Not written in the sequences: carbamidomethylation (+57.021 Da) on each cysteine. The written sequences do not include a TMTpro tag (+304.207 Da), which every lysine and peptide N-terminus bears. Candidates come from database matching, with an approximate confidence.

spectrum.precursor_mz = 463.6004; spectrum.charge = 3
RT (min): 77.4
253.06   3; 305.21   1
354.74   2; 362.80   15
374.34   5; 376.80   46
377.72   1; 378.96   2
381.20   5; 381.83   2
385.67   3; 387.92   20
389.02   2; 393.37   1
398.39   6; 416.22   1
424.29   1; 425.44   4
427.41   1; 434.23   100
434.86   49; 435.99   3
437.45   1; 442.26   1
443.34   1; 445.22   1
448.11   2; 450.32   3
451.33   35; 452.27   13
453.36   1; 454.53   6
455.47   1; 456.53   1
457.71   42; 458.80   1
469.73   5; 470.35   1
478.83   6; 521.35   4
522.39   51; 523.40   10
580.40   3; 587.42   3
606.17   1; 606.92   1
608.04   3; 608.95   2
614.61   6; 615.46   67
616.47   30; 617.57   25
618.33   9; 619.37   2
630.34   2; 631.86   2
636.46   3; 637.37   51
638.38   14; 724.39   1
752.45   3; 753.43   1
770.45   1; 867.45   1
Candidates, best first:
  M[Oxidation]ACLAAK, 0.75
  other, 0.25
Precursor neutral mass: 1387.779 Da
Matched peaks: 434.23 [b(5)++ or y(5)++] | 451.33 [y(1)] | 457.71 [prec-H2O+++] | 522.39 [y(2)]

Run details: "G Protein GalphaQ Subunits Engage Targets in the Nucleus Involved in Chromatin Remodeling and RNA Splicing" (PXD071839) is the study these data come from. Taxon: Homo sapiens. Sample details: strain: HEK293A; material: cells; extract: streptavidin pulldown of biotinylated proteins; multiplexed conditions: Galphaq(Q209L)-TurboID, Galphaq(wild type)-TurboID, TurboID-CaaX control. Proteins were cut into peptides with trypsin. Precursors were fragmented using CID; instrument: Orbitrap Fusion. Fragment masses are of low resolution, good to about 0.5 m/z.